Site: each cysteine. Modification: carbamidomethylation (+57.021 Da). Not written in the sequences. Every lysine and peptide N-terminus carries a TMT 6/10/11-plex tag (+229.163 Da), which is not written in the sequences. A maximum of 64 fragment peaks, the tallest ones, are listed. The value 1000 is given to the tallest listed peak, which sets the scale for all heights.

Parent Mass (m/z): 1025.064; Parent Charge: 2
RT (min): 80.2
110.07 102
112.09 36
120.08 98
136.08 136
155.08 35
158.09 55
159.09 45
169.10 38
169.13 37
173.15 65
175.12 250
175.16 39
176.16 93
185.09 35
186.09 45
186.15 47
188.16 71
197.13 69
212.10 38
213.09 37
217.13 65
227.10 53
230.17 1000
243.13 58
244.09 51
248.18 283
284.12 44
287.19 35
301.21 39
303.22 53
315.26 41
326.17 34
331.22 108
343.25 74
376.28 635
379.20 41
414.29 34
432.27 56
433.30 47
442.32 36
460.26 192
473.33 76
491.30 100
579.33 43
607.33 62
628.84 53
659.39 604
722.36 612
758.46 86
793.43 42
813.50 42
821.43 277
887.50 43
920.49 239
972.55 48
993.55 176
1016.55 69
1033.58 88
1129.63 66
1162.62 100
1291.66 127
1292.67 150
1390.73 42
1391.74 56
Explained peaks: 376.28 [y1], 491.30 [y2], 659.39 [y4], 758.46 [y5], 887.50 [y6], 1016.55 [y7], 1129.63 [y8], 331.22 [b1], 460.26 [b2], 607.33 [b3], 722.36 [b4], 821.43 [b5], 920.49 [b6], 1033.58 [b7], 1162.62 [b8], 1291.66 [b9], 1390.73 [b10], 303.22 [a1], 432.27 [a2], 579.33 [a3], 793.43 [a5], 169.10 [internal-PA], 169.13 [internal-VP-CO], 197.13 [internal-VP], 243.13 [internal-LE], 284.12 [internal-PAD], 326.17 [internal-EVP], 120.08 [immonium F], 230.17 [tag ion], 1292.67 [b9+i], 1391.74 [b10+i]
Ranking:
- TEFDVVLEEVPADK - 99%
Modifications: only the fixed ones
Formula: C87[13C]8H151N17[15N]2O30
Bond coverage: 12 of 13
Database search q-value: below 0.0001
Taxon: Synechococcus elongatus
Neutral mass: 2048.113 Da
Residues the ladder does not order: P11-A12

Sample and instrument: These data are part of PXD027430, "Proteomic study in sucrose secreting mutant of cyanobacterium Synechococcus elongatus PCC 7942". The material is from Synechococcus elongatus PCC 7942 = FACHB-805. Proteomic analysis of a Synechococcus elongatus PCC 7942 strain engineered for inducible sucrose secretion, to see how sucrose export changes the proteome. Samples were TMT-labelled and pooled, so the single run holds several conditions mixed together. Sample details: strain: PCC 7942. Digestion of the proteins employed trypsin. Data were collected on Q Exactive HF.